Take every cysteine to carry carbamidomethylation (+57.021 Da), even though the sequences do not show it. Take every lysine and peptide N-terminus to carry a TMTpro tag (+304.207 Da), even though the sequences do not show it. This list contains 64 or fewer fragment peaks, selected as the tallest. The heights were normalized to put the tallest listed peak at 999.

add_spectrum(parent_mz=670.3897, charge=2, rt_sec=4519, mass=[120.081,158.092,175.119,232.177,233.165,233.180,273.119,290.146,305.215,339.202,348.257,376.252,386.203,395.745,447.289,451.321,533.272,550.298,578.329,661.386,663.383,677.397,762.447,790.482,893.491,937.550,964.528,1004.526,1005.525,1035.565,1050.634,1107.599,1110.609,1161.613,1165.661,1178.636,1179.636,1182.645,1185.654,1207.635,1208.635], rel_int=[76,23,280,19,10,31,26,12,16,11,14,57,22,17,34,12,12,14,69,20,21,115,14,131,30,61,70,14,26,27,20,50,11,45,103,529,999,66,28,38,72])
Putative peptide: AAMVLFLDR [99%]
Molecular formula: C55[13C]7H103N13[15N]2O15S
Monoisotopic mass: 1338.7654 Da
Intensity explained: 38%
Protein's organism: Mus musculus
Order not shown by the fragments: none
Peak identities: y1 at 175.119 | b5 at 790.482 | b4 at 677.397 | b8 at 1165.661 | imm. F at 120.081 | y8 at 964.528 | b3 at 578.329 | b6 at 937.550 | b1 at 376.252 | b2 at 447.289 | y7 at 893.491 | y2-NH3 at 273.119 | y1-NH3 at 158.092 | y3-NH3 at 386.203 | y5 at 663.383 | b7 at 1050.634 | parent-H2O^2 at 661.386 | whole tag at 305.215 | y6 at 762.447 | y4 at 550.298 | a1 at 348.257 | y2 at 290.146 | y4-NH3 at 533.272

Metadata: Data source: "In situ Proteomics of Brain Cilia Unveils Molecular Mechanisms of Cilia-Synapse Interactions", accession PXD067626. Taxonomy: Mus musculus. The sample: extract: streptavidin-enriched biotinylated proteins; fraction: fraction 9. The protein sample was treated with trypsin for digestion. Ion dissociation was performed by HCD.